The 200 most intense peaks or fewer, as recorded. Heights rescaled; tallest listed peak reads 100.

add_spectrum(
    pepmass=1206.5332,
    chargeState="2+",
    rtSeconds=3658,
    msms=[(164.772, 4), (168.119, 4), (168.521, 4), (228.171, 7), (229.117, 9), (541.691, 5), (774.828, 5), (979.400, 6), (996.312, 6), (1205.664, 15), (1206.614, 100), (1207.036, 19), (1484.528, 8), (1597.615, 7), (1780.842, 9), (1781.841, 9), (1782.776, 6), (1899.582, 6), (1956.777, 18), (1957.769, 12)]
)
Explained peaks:
1484.53 → y12
1597.62 → y13 +L
1956.78 → y16 +PYV
229.12 → b2 +VE
228.17 → internal-VK
1957.77 → y16 isotope
Putative peptide: VEVKPYVLDDQMC[Carbamidomethyl]DEC[Carbamidomethyl]QGAR
Match confidence: low

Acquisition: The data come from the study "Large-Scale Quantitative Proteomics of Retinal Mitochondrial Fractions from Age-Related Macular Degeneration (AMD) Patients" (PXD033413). The sample comes from Homo sapiens. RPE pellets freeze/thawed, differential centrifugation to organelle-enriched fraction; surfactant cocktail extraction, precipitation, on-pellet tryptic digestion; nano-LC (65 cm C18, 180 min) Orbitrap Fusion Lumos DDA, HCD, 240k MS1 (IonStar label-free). Sample details: material: retinal pigment epithelium, organelle-enriched fraction; clinical group: early AMD (Minnesota Grading System stage 2). Protein cleavage by trypsin. Source instrument: Orbitrap Fusion Lumos.